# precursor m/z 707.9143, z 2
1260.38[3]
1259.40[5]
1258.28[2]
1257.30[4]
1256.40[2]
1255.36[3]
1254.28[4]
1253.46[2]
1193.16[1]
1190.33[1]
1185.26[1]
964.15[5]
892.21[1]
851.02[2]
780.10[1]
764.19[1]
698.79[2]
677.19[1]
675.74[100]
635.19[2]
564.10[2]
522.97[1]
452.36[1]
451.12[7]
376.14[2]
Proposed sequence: [TMTpro]-AM[Oxidation]QEAIK[TMTpro] (probable)
Modifications: a TMTpro tag on the N-terminus, oxidation on M2 and a TMTpro tag on K7; Chemical formula: C49[13C]14H109N11[15N]4O18S; Theoretical neutral mass: 1413.8147 Da; Precursor error: -0.4 ppm; Explained intensity: 13%; Backbone bonds with an ion: 4 of 6; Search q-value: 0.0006; Precursor neutral mass: 1413.814 Da; Order not shown by the fragments: M2-E4
Fragment assignments: y1 451.12, y2 564.10, y3 635.19, b1 376.14, b4 780.10, b6 964.15, precursor-H2O++ 698.79

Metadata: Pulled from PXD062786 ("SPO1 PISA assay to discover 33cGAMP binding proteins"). The sample was obtained from Bacillus phage SPO1. Sample conditions: material: phage-infected cell lysate; extract: soluble protein after heat treatment (PISA); multiplexed conditions: buffer control, 3′3′-cGAMP 200 µM, 3′3′-cGG 200 µM; heat gradient 48–58 °C. Protein digestion was performed with trypsin. Instrument and fragmentation method: Orbitrap Eclipse, CID. Fragment m/z values are accurate only to about 0.5.